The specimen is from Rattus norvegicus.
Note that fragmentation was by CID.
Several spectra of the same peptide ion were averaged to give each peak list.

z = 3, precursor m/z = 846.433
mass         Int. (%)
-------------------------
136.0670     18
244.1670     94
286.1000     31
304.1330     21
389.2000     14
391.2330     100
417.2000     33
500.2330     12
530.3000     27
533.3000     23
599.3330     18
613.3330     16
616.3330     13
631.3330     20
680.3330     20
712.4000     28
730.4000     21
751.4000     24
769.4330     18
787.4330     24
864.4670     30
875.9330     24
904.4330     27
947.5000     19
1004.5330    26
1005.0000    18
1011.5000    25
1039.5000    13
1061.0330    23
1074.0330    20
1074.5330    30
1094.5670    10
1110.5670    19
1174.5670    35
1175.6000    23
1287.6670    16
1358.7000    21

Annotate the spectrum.
| m/z | ion |
|---|---|
| 244.1670 | y2 |
| 304.1330 | b3 |
| 391.2330 | y3 |
| 417.2000 | b4 |
| 530.3000 | b5 |
| 533.3000 | y5 |
| 613.3330 | b6-H2O |
| 631.3330 | b6 |
| 680.3330 | y6 |
| 712.4000 | b7-H2O |
| 730.4000 | b7 |
| 751.4000 | y7 |
| 769.4330 | b8-H2O |
| 787.4330 | b8 |
| 864.4670 | y8 |
| 875.9330 | y16^2+ |
| 904.4330 | y17^2+ |
| 947.5000 | y9-CH4SO |
| 1004.5330 | y19^2+ |
| 1011.5000 | y9 |
| 1061.0330 | y20^2+ |
| 1110.5670 | y10-CH4SO |
| 1174.5670 | y10 |
| 1287.6670 | y11 |
| 1358.7000 | y12 |

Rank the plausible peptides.
ATMLLTVGGTAYAIYM[+15.9949]LAM[+15.9949]AAFPK, 99%